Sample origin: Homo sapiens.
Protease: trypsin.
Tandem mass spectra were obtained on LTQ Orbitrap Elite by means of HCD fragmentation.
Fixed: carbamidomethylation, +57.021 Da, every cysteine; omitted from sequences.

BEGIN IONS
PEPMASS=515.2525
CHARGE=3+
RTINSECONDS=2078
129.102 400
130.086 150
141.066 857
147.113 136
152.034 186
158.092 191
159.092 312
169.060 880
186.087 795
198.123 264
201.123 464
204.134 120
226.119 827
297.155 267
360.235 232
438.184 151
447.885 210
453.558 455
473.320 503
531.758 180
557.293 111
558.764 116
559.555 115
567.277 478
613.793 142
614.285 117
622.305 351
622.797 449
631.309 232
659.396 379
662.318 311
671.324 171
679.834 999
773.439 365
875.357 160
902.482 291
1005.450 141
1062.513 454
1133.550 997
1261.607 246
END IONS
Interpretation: ANPQACENWLRGK (99%)
Modifications: only the fixed ones | Matched intensity: 79% | Backbone bonds with an ion: 11 of 12 | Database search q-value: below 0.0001 | Species: Homo sapiens | Measured neutral mass: 1542.736 Da | Termini: one end was not made by the enzyme
Annotated peaks: {"y1": 147.113, "y2": 204.134, "y3": 360.235, "y4": 473.320, "y5": 659.396, "y6": 773.439, "y7": 902.482, "y8": 1062.513, "y8^2": 531.758, "y9": 1133.550, "y9^2": 567.277, "y10": 1261.607, "y10^2": 631.309, "y11^2": 679.834, "y11^3": 453.558, "b2": 186.087, "y1-H2O": 129.102, "y1-NH3": 130.086, "y9-NH3^2": 558.764, "y10-H2O^2": 622.305, "y10-NH3^2": 622.797, "y11-NH3^2": 671.324, "b2-NH3": 169.060, "a2": 158.092, "int. PQ-CO": 198.123, "int. PQ": 226.119, "int. PQA": 297.155, "W immonium": 159.092}